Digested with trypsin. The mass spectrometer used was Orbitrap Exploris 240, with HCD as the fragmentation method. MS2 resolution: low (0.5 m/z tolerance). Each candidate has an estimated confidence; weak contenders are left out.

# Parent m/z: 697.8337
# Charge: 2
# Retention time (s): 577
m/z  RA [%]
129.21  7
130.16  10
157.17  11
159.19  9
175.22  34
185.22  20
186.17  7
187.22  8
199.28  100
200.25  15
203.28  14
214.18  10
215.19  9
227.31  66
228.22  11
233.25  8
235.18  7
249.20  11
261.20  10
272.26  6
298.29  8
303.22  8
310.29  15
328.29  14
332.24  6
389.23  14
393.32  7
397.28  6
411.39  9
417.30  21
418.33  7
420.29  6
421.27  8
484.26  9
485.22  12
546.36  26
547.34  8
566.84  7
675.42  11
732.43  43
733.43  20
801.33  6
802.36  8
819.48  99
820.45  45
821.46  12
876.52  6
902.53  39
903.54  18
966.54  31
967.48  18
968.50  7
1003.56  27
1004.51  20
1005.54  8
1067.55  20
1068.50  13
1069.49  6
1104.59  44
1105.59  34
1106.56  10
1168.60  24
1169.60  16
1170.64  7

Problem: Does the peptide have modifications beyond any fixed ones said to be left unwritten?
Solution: Reportable modification: yes; oxidation on M5.

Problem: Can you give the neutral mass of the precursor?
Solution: It is 1393.653 Da, since (m/z − 1.00728) × 2 gives that value.

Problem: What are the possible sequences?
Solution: LLTTM(ox)SGEENQR
Reliability: very high
Lower-ranked matches: none in contention

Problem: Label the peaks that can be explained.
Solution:
175.22,y1
303.22,y2
417.30,y3
546.36,y4
675.42,y5
732.43,y6
819.48,y7
966.54,y8
1067.55,y9
1168.60,y10
227.31,b2
328.29,b3
157.17,y1-H2O
801.33,y7-H2O
802.36,y7-NH3
310.29,b3-H2O
411.39,b4-H2O
199.28,a2
418.33,y3 isotope
547.34,y4 isotope
733.43,y6 isotope
820.45,y7 isotope
967.48,y8 isotope
1068.50,y9 isotope
1169.60,y10 isotope

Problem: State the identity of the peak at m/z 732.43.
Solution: mz=732.43; ion=y6; description=the last 6 residues (GEENQR), charge 1+

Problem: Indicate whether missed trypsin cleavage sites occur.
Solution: No missed sites.

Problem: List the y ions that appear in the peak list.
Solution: y1, y2, y3, y4, y5, y6, y7, y8, y9 and y10.